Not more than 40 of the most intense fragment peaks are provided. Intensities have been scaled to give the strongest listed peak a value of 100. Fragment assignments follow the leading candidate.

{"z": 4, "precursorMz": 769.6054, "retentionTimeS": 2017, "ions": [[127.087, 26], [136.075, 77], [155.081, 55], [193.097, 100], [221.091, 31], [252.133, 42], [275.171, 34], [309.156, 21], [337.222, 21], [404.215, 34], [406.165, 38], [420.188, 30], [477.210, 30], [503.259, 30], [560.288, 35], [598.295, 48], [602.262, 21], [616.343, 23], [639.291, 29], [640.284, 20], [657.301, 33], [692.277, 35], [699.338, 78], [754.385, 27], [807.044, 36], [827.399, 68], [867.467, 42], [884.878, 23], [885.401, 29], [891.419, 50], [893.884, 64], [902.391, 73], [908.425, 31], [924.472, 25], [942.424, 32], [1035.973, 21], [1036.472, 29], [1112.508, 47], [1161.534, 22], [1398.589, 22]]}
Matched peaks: 275.171: y3, 404.215: y4, 598.295: y6, 699.338: y7, 827.399: y9, 1112.508: y12, 1398.589: y15, 902.391: y19(2+), 1035.973: y22(2+), 1161.534: y25(2+), 807.044: y26(3+), 221.091: b2, 406.165: b4, 657.301: b7, 908.425: b10, 893.884: y19-NH3(2+), 639.291: b7-H2O, 193.097: a2, 127.087: int(GP-CO), 155.081: int(GP), 252.133: int(GPP), 309.156: int(GPPG), 503.259: int(PPGPPG), 136.075: imm(Y), 1036.472: y22(2+)+i
Peptide candidates:
* GYQGPPGPPGPPGIPGNHGNN(deam)GNNGATGHEGAK (low)
* GYQGPPGPPGPPGIPGNHGNNGNN(deam)GATGHEGAK (very low)
These differ only in where the modification sits.
Source protein: Complement C1q tumor necrosis factor-related protein 3 (C1QTNF3, Q9BXJ4)

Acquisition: organism=Homo sapiens. Protease for the digest: trypsin. Note that fragmentation was by HCD.